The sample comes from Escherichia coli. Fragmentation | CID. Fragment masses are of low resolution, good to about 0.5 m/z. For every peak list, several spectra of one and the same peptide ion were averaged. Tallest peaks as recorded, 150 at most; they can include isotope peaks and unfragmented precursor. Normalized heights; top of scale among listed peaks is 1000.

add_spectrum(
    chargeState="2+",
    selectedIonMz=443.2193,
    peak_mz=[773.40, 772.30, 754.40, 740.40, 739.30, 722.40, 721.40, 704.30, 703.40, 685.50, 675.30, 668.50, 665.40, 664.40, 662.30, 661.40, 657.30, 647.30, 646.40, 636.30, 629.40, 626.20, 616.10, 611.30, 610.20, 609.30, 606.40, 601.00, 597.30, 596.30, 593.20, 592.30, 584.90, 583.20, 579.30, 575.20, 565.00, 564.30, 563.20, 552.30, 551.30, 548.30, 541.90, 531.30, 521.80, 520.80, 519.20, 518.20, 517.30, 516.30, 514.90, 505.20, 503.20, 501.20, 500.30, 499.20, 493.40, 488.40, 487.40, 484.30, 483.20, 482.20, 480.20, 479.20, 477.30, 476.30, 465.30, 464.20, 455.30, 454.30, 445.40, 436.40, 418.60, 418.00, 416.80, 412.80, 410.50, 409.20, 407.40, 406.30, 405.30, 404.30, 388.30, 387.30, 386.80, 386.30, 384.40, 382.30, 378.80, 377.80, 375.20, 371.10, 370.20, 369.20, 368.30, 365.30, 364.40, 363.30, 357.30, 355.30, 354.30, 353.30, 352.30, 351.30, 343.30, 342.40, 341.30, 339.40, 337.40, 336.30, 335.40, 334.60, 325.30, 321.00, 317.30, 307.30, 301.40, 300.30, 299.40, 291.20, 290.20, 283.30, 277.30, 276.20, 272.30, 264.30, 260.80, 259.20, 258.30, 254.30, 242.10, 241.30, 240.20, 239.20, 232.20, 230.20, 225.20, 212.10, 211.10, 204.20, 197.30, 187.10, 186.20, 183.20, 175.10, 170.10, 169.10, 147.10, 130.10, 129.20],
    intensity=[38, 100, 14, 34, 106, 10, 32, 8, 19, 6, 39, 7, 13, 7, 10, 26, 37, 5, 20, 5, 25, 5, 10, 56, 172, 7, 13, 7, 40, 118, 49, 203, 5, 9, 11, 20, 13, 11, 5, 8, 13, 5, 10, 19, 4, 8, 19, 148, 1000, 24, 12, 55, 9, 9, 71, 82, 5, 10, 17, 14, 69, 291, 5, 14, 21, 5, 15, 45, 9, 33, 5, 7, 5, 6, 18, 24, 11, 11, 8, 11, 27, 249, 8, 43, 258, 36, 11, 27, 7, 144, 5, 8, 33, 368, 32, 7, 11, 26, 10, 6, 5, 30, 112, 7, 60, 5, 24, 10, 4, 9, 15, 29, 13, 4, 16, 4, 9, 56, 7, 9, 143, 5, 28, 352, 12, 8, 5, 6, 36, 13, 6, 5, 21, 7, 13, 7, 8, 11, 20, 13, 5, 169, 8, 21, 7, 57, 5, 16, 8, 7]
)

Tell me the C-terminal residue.
It is lysine (K).

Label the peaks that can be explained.
* 276.20 = y2
* 404.30 = y3
* 517.30 = y4
* 646.40 = y5
* 352.30 = y6^2+
* 183.20 = b2
* 240.20 = b3
* 369.20 = b4
* 482.20 = b5
* 610.20 = b6
* 739.30 = b7
* 386.30 = y3-H2O
* 499.20 = y4-H2O
* 629.40 = y5-NH3
* 464.20 = b5-H2O
* 592.30 = b6-H2O
* 721.40 = b7-H2O
* 370.20 = b4 isotope
* 405.30 = y3 isotope
* 465.30 = b5-H2O isotope
* 483.20 = b5 isotope
* 518.20 = y4 isotope
* 611.30 = b6 isotope
* 647.30 = y5 isotope
* 722.40 = b7-H2O isotope
* 740.40 = b7 isotope

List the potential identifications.
1. Q[Gln->pyro-Glu]AGELQEK [0.99]